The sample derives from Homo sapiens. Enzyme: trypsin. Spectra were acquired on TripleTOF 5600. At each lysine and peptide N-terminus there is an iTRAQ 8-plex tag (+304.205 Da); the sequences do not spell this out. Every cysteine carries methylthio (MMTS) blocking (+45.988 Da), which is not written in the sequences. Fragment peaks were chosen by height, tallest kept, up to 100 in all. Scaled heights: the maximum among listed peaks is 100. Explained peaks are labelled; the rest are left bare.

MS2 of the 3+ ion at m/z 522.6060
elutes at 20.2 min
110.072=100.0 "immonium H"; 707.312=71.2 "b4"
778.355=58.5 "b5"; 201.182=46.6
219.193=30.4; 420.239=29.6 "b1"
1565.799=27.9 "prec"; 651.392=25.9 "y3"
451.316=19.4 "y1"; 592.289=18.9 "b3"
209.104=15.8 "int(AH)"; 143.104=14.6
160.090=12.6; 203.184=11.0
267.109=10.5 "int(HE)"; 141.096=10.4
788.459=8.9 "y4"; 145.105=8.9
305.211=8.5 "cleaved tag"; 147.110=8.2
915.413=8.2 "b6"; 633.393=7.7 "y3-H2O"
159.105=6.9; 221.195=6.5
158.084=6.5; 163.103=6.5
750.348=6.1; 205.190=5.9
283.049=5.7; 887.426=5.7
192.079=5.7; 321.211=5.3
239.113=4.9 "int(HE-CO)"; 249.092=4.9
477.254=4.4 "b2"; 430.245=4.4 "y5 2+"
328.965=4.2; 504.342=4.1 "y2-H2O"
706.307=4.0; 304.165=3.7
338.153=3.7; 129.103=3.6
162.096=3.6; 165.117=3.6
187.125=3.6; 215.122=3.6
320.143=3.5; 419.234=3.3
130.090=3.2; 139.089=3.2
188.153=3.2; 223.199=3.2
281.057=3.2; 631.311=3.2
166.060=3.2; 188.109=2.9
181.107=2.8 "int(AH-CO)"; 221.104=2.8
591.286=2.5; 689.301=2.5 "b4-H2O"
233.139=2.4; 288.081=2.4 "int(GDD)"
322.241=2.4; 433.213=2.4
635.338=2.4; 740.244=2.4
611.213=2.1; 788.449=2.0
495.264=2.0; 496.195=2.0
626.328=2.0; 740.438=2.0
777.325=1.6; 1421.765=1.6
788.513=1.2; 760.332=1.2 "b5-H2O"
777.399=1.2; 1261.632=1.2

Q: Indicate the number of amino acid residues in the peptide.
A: 9 residues.

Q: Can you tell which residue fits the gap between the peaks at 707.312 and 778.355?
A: The spacing of 71.043 matches alanine (A), whose residue mass is 71.037.

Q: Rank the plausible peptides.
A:
1. DGDDAHEAK	confident, 99%

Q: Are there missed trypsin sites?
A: No missed cleavages.

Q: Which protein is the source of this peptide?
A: Integrin alpha-6 (ITGA6, P23229), residues 730 to 738.

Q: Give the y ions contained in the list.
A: y1, y3, y4 and y5.